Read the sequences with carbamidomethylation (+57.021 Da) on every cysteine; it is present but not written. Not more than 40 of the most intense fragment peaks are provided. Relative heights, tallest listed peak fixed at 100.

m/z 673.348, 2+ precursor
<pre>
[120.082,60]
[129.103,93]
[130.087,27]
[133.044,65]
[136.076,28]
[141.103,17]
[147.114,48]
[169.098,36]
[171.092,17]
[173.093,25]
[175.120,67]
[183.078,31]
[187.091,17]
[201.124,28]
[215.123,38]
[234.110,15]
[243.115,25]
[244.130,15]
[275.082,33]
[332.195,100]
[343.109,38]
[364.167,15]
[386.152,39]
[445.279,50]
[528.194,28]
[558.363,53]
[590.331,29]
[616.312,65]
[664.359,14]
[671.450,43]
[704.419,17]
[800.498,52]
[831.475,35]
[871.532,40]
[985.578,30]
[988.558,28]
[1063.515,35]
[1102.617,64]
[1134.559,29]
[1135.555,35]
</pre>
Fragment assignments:
147.114: y1
332.195: y4
445.279: y5
558.363: y6
671.450: y7
800.498: y8
871.532: y9
985.578: y10
129.103: y1-18
130.087: y1-17
201.124: y2-17
183.078: b2-18
343.109: b3-18
528.194: b5-18
173.093: a2
133.044: immonium C(cam)
Plausible peptides:
1. EACNAEILIGGAK	99%
Mods: only the fixed ones | Elemental formula: C56H96N16O20S | Matched intensity: 49% | Bonds covered: 8 of 12 | Protein match: 3'-5' exonuclease domain-containing protein / K homology domain-containing protein / KH domain-containing protein (C24_LOCUS8835, A0A5S9X1J1) | Protein positions: 300-312 | Species: Arabidopsis thaliana

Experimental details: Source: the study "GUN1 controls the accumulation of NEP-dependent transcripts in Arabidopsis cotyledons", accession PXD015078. The sample was obtained from Arabidopsis thaliana. Conditions of this sample: strain: Col-0; genotype: wild type; material: seedlings (cotyledons); treatment: lincomycin; time: 6 days after sowing; extract: soluble protein fraction. The sample was digested using trypsin. For these measurements the instrument was Q Exactive.